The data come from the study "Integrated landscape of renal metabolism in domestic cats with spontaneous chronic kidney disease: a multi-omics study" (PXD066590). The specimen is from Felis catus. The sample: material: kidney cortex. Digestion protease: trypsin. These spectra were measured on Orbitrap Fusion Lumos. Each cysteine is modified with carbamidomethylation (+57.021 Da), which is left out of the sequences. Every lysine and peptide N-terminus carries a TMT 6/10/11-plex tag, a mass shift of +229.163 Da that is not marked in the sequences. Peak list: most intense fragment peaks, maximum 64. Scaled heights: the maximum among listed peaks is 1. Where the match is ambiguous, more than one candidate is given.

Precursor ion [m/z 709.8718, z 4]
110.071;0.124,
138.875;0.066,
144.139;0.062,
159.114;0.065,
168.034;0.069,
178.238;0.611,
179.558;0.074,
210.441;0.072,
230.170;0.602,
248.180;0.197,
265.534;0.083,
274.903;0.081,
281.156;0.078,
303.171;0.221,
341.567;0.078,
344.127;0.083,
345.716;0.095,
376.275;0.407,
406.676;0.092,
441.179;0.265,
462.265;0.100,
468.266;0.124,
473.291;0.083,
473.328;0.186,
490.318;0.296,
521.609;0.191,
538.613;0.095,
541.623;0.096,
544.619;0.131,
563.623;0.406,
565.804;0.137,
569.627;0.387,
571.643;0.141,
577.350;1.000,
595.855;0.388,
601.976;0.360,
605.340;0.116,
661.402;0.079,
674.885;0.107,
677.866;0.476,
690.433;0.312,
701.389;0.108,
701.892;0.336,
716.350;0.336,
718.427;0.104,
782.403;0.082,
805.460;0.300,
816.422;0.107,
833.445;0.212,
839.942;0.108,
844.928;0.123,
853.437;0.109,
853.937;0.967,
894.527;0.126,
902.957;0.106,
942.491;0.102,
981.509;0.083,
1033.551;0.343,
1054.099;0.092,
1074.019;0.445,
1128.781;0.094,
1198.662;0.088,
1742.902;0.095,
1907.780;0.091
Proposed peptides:
1) HTHIDKPDCSGPPMDISNK, 99%
Intensity explained: 63%
From protein: Transmembrane 9 superfamily member (TM9SF2, A0ABI7WLH4)
Position in protein: 241-259
Precursor neutral mass: 2835.458 Da
Residues whose order the peaks leave open: H1-H3, I4-D5, P7-D8, S10-G11, P13-M14
Annotated peaks:
110.071;0.124 (imm(H)),
138.875;0.066 (none),
144.139;0.062 (none),
159.114;0.065 (none),
168.034;0.069 (none),
178.238;0.611 (none),
179.558;0.074 (none),
210.441;0.072 (none),
230.170;0.602 (whole tag),
248.180;0.197 (none),
265.534;0.083 (none),
274.903;0.081 (none),
281.156;0.078 (none),
303.171;0.221 (b3 2+),
341.567;0.078 (none),
344.127;0.083 (PMD internal),
345.716;0.095 (y4 2+),
376.275;0.407 (y1),
406.676;0.092 (none),
441.179;0.265 (PPMD internal),
462.265;0.100 (none),
468.266;0.124 (b8 3+),
473.291;0.083 (y2-NH3),
473.328;0.186 (none),
490.318;0.296 (y2),
521.609;0.191 (b9 3+),
538.613;0.095 (none),
541.623;0.096 (none),
544.619;0.131 (none),
563.623;0.406 (none),
565.804;0.137 (y8 2+),
569.627;0.387 (b11 3+),
571.643;0.141 (none),
577.350;1.000 (y3),
595.855;0.388 (b6 2+),
601.976;0.360 (b12 3+),
605.340;0.116 (b3),
661.402;0.079 (none),
674.885;0.107 (none),
677.866;0.476 (none),
690.433;0.312 (y4),
701.389;0.108 (none),
701.892;0.336 (b8 2+),
716.350;0.336 (b15 3+),
718.427;0.104 (none),
782.403;0.082 (none),
805.460;0.300 (y5),
816.422;0.107 (b10-H2O 2+),
833.445;0.212 (b5),
839.942;0.108 (none),
844.928;0.123 (b11-H2O 2+),
853.437;0.109 (none),
853.937;0.967 (b11 2+),
894.527;0.126 (none),
902.957;0.106 (none),
942.491;0.102 (none),
981.509;0.083 (none),
1033.551;0.343 (y7),
1054.099;0.092 (none),
1074.019;0.445 (b15 2+),
1128.781;0.094 (none),
1198.662;0.088 (none),
1742.902;0.095 (none),
1907.780;0.091 (none)